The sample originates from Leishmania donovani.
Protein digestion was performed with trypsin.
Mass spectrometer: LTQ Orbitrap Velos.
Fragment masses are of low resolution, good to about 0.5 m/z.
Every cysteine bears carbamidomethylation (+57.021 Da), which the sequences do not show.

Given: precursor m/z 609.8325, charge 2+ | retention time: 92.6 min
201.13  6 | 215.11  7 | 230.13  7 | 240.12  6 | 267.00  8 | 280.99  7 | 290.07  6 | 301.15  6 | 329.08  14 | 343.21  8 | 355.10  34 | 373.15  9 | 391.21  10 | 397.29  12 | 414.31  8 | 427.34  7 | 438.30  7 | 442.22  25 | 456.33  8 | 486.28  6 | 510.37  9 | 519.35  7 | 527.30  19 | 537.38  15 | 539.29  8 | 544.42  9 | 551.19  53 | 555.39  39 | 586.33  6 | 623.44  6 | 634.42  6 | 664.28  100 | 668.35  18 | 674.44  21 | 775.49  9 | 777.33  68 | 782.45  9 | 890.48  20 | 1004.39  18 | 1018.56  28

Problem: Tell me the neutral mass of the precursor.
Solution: 1217.650 Da, from (m/z − 1.00728) × 2.

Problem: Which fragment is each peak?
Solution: 201.13 b2; 230.13 a3; 240.12 b3-H2O; 290.07 y2; 301.15 a4; 329.08 b4; 373.15 y3-H2O; 391.21 y3; 414.31 a5; 442.22 b5; 527.30 a6; 537.38 b6-H2O; 551.19 y4; 555.39 b6; 664.28 y5; 668.35 b7; 777.33 y6; 890.48 y7; 1018.56 y9

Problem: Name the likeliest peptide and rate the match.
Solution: VTGALIICTDR
Confidence: near certain

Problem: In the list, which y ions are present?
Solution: y2, y3, y4, y5, y6, y7 and y9.

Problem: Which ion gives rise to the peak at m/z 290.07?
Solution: m/z 290.07 is assigned as y2, that is, the last 2 residues (DR), charge 1+.

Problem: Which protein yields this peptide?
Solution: Centromere/microtubule binding protein cbf5, putative (CGC21_34675, A0A3S5H7A3), residues 109 to 119 (shared; other genes: 1).